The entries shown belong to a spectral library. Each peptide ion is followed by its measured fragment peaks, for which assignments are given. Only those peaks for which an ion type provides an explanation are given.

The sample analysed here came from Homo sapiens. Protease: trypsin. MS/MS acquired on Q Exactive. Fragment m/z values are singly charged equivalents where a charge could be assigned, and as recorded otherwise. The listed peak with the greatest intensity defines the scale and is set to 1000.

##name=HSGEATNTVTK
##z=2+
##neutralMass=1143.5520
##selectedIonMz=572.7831
# Mass,intensity,label
147.113,33,y1
197.103,22,a2
216.098,11,internal TN
225.099,195,b2
248.161,169,y2
347.229,17,y3
390.666,25,b8-H2O(2+)
411.165,21,b4
482.204,26,b5
663.363,18,y6
697.288,22,b7
734.409,23,y7
780.332,86,b8-H2O
798.336,55,b8
879.397,56,b9-H2O
897.409,25,b9
920.473,171,y9
980.442,17,b10-H2O
1007.503,325,y10
1144.563,1000,precursor
Assignment confidence: high, 99%

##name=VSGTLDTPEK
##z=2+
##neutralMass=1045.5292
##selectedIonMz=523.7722
# Mass,intensity,label
147.112,55,y1
159.112,233,a2
187.107,209,b2
226.118,34,b3-H2O
227.102,35,internal PE
328.148,33,internal TPE
373.207,401,y3
393.203,37,y7-H2O(2+)
402.213,79,y7(2+)
402.715,81,y7(2+) isotope
474.258,193,y4
515.263,42,precursor-NH3(2+)
589.280,172,y5
702.364,182,y6
803.413,161,y7
860.439,657,y8
929.454,83,y9-H2O
947.467,1000,y9
Assignment confidence: high, 99%

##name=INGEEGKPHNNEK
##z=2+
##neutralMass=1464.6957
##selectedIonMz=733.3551
# Mass,intensity,label
504.241,47,y4
728.351,36,b7
738.353,251,y6
1052.508,43,y9
1238.577,171,y11
1352.619,127,y12
1465.702,1000,precursor
Assignment confidence: high, 99%

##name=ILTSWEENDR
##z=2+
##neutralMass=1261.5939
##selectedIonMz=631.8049
# Mass,intensity,label
158.092,12,y1-NH3
159.091,52,immonium W
175.118,135,y1
187.143,12,internal LT-CO
197.127,14,internal LT-H2O
199.180,308,a2
215.138,52,internal LT
227.175,232,b2
274.117,15,internal SW
290.145,13,y2
310.214,19,b3-H2O
328.223,23,b3
403.163,14,internal SWE
404.189,17,y3
424.679,22,y6(2+)
533.226,106,y4
566.256,26,y9-H2O(2+)
622.799,50,precursor-H2O(2+)
662.271,254,y5
848.350,332,y6
935.379,405,y7
1036.429,1000,y8
1131.504,20,y9-H2O
1149.512,172,y9
Assignment confidence: high, 99%

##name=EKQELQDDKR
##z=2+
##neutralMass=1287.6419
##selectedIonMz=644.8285
# Mass,intensity,label
175.118,301,y1
240.134,1000,b2-H2O
303.213,933,y2
386.204,210,b3
774.413,345,y6
1031.503,718,y8
Assignment confidence: high, 99%

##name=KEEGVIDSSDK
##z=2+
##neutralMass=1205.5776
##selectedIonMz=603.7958
# Mass,intensity,label
147.112,297,y1
187.070,41,internal EG
240.134,355,b2-H2O
241.118,59,b2-NH3
244.127,60,y2-H2O
258.141,162,b2
262.139,176,y2
316.115,44,internal EEG
349.173,73,y3
369.176,62,b3-H2O
387.186,68,b3
415.179,46,internal EEGV
436.202,556,y4
543.275,139,b5
551.232,293,y5
594.792,56,precursor-H2O(2+)
656.361,59,b6
664.317,292,y6
763.383,46,y7
771.393,221,b7
820.404,577,y8
931.441,74,y9-H2O
932.420,85,y9-NH3
949.445,692,y9
1060.473,333,b10
1078.487,1000,y10
Assignment confidence: high, 99%